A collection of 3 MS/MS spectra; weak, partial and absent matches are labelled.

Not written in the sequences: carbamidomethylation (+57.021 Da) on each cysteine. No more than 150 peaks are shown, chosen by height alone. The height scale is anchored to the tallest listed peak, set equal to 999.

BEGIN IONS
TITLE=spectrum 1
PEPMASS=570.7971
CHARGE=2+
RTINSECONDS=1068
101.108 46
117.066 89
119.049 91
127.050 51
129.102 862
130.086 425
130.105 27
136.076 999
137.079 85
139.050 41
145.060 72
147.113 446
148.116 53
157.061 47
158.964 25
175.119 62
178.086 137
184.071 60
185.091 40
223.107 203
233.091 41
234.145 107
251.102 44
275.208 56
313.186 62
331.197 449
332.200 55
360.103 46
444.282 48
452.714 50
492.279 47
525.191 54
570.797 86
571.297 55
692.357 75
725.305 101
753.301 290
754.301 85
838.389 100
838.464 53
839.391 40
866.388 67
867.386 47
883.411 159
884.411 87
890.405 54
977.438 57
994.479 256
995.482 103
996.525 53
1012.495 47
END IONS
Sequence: GSGTAEVELKK and a sodium ion in place of a proton (+21.982 Da), position not fixed by the fragments (fairly confident)
Marked peaks: imm. K = 101.108, a(2) = 117.066, b(2)-18 = 127.050, y(1)-18 = 129.102, y(1)-17 = 130.086, y(1)-18+i = 130.105, b(2) = 145.060, y(1) = 147.113, y(1)+i = 148.116, b(3)-18 = 184.071, y(2) = 275.208, b(6) = 525.191, p(2+) = 570.797, p(2+)+i = 571.297, a(8) = 725.305, b(8) = 753.301, b(8)+i = 754.301, a(9) = 838.389, y(7) = 838.464, a(9)+i = 839.391, b(9) = 866.388, b(9)+i = 867.386, b(10) = 994.479, b(10)+i = 995.482, y(9) = 996.525

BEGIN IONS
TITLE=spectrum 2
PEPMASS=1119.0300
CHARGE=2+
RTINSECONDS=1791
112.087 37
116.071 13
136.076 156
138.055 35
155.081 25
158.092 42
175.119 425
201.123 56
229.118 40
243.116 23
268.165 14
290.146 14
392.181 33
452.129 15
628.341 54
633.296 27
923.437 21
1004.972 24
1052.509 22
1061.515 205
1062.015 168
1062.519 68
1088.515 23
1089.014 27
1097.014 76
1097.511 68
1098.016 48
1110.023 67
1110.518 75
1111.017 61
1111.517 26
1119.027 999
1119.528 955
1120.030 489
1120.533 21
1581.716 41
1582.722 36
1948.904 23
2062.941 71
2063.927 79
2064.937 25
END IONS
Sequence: no reliable match

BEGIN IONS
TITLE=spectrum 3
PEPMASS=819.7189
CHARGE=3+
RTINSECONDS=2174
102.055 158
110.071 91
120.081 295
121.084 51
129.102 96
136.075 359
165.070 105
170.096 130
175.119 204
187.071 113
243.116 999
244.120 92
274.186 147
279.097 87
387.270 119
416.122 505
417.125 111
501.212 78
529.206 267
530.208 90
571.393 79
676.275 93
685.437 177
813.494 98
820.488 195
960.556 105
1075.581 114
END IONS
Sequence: [+26.0157]-NCDLFEEVGEYDFQNALIVR (fairly confident)
Mods: an acetaldehyde adduct on the N-terminus
Monoisotopic mass: 2456.1318 Da
Residues the ladder does not order: N1-D3, E6-Y11, A16-L17
Marked peaks: imm. E = 102.055, imm. F = 120.081, imm. F+i = 121.084, imm. Y = 136.075, y(1) = 175.119, int GE = 187.071, y(2) = 274.186, int YD = 279.097, y(3) = 387.270, b(3) = 416.122, b(3)+i = 417.125, a(4) = 501.212, b(4) = 529.206, b(4)+i = 530.208, y(5) = 571.393, b(5) = 676.275, y(6) = 685.437, y(7) = 813.494, y(8) = 960.556, y(9) = 1075.581

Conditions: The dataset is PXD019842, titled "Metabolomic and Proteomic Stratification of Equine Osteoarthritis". The material is from Equus caballus. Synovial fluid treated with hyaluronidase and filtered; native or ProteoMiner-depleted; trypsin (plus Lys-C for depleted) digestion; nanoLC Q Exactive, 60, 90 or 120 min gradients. The proteins were cleaved with trypsin. The data come from Q Exactive.